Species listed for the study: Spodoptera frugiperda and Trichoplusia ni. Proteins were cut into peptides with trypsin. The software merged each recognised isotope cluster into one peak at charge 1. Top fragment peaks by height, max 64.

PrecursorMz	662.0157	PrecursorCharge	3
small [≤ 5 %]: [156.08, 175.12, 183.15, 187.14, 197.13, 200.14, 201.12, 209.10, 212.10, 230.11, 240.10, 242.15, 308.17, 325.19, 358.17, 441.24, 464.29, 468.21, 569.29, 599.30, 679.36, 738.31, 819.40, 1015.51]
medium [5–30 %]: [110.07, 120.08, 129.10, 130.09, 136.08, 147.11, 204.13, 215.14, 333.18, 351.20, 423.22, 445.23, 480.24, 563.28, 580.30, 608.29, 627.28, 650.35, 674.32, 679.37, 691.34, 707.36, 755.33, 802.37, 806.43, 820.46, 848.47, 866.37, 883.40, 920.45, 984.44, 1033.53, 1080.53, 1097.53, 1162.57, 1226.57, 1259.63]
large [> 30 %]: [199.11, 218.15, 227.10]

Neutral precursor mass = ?
In daltons, 1983.025, from (m/z − 1.00728) × 3.

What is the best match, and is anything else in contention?
AHVHYVVTEQGIADLFGK
ID confidence: confident, 99%

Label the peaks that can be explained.
129.10 y1-H2O | 679.37 a6 | 147.11 y1 | 707.36 b6 | 120.08 immonium F | 608.29 b5 | 130.09 y1-NH3 | 445.23 b4 | 136.08 immonium Y | 110.07 immonium H | 650.35 y6 | 351.20 y3 | 204.13 y2 | 806.43 b7 | 820.46 y8 | 580.30 a5 | 209.10 b2 | 464.29 y4 | 308.17 b3 | 242.15 int GIA

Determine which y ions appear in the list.
y1, y2, y3, y4, y6 and y8.

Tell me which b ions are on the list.
b2, b3, b4, b5, b6 and b7.

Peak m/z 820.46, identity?
The ion observed at m/z 820.46 is y8. It represents the last 8 residues (GIADLFGK), charge 1+.